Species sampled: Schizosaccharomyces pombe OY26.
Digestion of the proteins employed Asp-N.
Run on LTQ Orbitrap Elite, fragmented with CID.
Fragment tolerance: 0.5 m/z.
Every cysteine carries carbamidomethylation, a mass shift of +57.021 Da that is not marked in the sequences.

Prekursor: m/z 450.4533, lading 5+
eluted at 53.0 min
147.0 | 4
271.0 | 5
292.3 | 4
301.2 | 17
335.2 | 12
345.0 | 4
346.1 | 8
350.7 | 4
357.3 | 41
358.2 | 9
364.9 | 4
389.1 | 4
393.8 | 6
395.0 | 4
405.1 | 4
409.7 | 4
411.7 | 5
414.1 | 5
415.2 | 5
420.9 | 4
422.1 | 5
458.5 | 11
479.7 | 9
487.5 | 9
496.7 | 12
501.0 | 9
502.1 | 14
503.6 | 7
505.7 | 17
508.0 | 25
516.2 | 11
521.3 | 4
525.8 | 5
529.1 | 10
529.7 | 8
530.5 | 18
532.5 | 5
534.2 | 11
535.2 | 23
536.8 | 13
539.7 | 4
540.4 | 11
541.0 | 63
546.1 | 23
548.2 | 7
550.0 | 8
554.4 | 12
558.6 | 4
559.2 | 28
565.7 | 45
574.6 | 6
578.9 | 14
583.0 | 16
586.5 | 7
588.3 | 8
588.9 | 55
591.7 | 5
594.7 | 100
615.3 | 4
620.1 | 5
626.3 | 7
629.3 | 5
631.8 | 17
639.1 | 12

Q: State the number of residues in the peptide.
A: Number of residues: 19.

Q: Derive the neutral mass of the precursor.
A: By the relation M = (m/z − 1.00728) × 5, M is 2247.230 Da.

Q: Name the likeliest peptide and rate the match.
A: DDREIVVQKARPVQEQPIK (95%)

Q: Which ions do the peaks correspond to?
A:
147.0: y1
357.3: y3
358.2: y3 isotope
508.0: y13 3+
516.2: b4
541.0: y14 3+
588.9: b15 3+
629.3: b5